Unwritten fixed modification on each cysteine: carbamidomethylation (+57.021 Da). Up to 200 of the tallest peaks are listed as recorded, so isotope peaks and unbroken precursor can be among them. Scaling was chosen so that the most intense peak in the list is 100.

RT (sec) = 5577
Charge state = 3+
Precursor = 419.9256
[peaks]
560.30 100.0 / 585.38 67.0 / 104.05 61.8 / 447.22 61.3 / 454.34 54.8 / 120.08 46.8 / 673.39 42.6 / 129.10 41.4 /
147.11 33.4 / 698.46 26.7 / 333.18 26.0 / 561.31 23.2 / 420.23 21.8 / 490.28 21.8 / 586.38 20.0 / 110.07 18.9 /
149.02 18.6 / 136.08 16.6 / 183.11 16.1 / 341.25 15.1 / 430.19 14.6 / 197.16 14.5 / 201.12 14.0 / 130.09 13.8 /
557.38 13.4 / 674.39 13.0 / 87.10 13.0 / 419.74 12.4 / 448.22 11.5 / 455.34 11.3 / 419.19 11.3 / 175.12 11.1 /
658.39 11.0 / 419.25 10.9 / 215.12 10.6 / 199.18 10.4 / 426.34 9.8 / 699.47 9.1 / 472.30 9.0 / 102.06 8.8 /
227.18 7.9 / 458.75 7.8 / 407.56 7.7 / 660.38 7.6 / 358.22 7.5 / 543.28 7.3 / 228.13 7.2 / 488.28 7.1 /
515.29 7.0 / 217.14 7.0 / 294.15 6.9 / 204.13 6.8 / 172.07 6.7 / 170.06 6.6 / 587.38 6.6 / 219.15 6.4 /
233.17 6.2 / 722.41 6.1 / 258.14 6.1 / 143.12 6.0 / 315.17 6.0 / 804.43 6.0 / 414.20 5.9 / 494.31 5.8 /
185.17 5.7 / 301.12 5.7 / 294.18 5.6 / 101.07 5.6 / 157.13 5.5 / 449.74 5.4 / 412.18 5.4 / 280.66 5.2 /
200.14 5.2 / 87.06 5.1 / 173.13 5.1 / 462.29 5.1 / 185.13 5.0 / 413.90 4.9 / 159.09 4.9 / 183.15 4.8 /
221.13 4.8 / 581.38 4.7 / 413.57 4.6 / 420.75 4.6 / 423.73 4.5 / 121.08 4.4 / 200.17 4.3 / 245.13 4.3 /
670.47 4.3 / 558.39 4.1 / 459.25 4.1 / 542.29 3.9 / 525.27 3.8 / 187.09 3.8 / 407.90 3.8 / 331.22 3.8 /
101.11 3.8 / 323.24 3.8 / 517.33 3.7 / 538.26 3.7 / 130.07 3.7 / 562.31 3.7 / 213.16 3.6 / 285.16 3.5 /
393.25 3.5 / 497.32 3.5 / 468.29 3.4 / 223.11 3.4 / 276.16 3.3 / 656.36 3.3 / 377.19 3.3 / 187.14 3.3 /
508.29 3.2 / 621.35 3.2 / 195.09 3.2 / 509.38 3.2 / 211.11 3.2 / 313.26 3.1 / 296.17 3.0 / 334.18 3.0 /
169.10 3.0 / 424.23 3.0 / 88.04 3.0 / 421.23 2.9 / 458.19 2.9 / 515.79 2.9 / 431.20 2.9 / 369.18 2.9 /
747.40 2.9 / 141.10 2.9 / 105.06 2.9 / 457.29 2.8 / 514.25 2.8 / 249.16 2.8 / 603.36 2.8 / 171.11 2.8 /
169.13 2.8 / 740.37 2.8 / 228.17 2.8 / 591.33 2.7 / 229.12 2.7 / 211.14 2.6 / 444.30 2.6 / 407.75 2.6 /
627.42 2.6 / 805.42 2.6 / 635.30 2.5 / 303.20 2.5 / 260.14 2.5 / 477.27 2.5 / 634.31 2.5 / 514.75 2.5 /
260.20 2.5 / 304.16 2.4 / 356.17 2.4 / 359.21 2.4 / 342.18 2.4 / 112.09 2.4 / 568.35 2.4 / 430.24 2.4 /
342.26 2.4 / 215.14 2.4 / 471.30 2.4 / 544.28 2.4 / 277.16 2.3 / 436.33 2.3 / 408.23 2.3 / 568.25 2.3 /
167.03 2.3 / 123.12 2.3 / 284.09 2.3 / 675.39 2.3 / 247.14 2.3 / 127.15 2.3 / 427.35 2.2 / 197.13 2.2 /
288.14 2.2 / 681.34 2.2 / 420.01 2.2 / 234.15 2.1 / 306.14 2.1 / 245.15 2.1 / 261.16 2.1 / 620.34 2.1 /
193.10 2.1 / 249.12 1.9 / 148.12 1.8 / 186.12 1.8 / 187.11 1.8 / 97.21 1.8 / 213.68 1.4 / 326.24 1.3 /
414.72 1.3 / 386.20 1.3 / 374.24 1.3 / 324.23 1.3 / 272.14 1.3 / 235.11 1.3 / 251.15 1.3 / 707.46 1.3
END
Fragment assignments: immonium N 87.06, a1 101.11, immonium E 102.06, immonium M 104.05, immonium M iso1 105.06, y1-H2O 129.10, y1-NH3 130.09, y1 147.11, y1 iso1 148.12, int(NG) 172.07, int(VI-CO) 185.17, int(II-CO) 199.18, int(LN-CO) 200.14, a2 200.17, b2-NH3 211.14, int(VI) 213.16, int(IM-CO) 217.14, int(II) 227.18, int(LN) 228.13, b2 228.17, int(IM) 245.13, y2-H2O 258.14, y5-NH3^2 272.14, y2 276.16, y5^2 280.66, int(LNG) 285.16, int(NGE) 301.12, a3 313.26, b3-H2O 323.24, b3-NH3 324.23, int(VII) 326.24, y3 333.18, y3 iso1 334.18, b3 341.25, b3 iso1 342.26, int(IIM) 358.22, int(LNGE) 414.20, a4 426.34, a4 iso1 427.35, y4-NH3 430.19, y4-NH3 iso1 431.20, b4-H2O 436.33, y4 447.22, y4 iso1 448.22, b4 454.34, b4 iso1 455.34, int(VIIM) 457.29, int(IIMI) 471.30, y5-H2O 542.29, y5-NH3 543.28, y5-NH3 iso1 544.28, a5 557.38, a5 iso1 558.39, y5 560.30, y5 iso1 561.31, y5 iso2 562.31, b5-NH3 568.35, b5 585.38, b5 iso1 586.38, y6-NH3 656.36, a6 670.47, y6 673.39, y6 iso1 674.39, y6 iso2 675.39, b6 698.46, b6 iso1 699.47, y7 804.43
Possible peptides:
1. KVIIMILNGEK - 0.99
Modifications: none
Elemental formula: C57H104N14O15S
Theoretical neutral mass: 1256.7526 Da
Error: +1.9 ppm
Explained intensity: 56%
Protein match: Coatomer subunit beta (COPB1, P53618)
Position in protein: 44-54
Taxon: Homo sapiens

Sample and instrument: Sample: Homo sapiens. The sample: material: glioblastoma cell line cells. Frag. method: HCD.